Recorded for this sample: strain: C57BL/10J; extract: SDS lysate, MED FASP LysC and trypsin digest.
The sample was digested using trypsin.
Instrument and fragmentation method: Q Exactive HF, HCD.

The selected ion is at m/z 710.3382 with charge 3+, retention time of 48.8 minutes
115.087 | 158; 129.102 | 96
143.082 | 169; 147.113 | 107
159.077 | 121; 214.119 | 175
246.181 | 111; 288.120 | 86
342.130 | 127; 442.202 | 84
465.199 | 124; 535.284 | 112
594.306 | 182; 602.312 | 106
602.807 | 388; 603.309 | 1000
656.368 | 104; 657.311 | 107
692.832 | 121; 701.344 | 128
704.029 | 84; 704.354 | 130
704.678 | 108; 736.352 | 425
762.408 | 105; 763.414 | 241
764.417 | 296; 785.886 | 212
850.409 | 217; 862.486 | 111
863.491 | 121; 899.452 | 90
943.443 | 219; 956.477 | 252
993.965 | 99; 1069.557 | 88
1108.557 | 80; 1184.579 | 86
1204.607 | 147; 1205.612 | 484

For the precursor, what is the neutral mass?
2127.993 Da. Working: subtract the proton mass 1.00728 from the m/z, then multiply by 3.

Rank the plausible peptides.
1. AATGEEVSAEDLGGADLHCRK (99%)

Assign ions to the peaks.
- 147.113: y1
- 656.368: y5
- 899.452: y8
- 956.477: y9
- 1069.557: y10
- 535.284: y10^2
- 1184.579: y11
- 657.311: y12^2
- 692.832: y13^2
- 736.352: y14^2
- 785.886: y15^2
- 850.409: y16^2
- 943.443: y18^2
- 993.965: y19^2
- 143.082: b2
- 129.102: y1-H2O
- 115.087: a2
- 288.120: internal TGE